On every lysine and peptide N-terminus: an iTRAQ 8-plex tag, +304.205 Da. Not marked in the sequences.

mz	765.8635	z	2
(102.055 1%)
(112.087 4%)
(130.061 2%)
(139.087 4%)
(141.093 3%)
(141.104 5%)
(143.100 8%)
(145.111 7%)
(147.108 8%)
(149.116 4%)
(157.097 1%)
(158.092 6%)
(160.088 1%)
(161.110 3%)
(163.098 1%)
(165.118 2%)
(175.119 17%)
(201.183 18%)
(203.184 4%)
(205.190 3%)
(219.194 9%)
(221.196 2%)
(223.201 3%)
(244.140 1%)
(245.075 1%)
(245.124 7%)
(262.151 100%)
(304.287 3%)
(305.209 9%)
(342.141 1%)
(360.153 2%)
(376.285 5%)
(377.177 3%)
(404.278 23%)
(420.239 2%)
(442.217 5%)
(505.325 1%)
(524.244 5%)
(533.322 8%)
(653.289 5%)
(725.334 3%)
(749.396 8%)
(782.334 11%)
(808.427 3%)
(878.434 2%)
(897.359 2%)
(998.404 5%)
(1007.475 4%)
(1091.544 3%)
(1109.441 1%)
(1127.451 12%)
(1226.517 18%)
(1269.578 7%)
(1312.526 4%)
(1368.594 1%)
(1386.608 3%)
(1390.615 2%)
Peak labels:
y2	262.151
b1	404.278
y1	175.119
y9	1127.451
y6	782.334
cleaved tag	305.209
b2	533.322
b4	749.396
y2-NH3	245.124
b8	1269.578
y1-NH3	158.092
a1	376.285
y4	524.244
y8	998.404
y5	653.289
Imm-R-NH3	112.087
b6	1007.475
y3	377.177
y3-NH3	360.153
b5	878.434
y7	897.359
y2-H2O	244.140
Imm-E	102.055
a2	505.325
y9-H2O	1109.441
internal DE	245.075
Possible peptides:
1. VETDEEFDSR [confident, 99%]
PTMs: only the fixed ones | Molecular formula: C57[13C]7H99N16[15N]O26 | Theoretical neutral mass: 1529.7152 Da | Share of listed intensity explained: 64% | Bond coverage: 9 of 9 | Taxon: Acanthochromis polyacanthus | Observed mass: 1529.712 Da

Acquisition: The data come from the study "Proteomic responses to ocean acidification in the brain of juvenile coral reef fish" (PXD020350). The biological source of the sample is Acanthochromis polyacanthus. Experimental condition: material: whole brain; time: juvenile, 5 weeks old; extract: protein, tryptic peptides, SCX fractionated; mixed channels: control and elevated CO2 (short-term, long-term, inter-generational) for sensitive and tolerant parental phenotypes. The digest was prepared with trypsin. MS instrument: Q Exactive HF.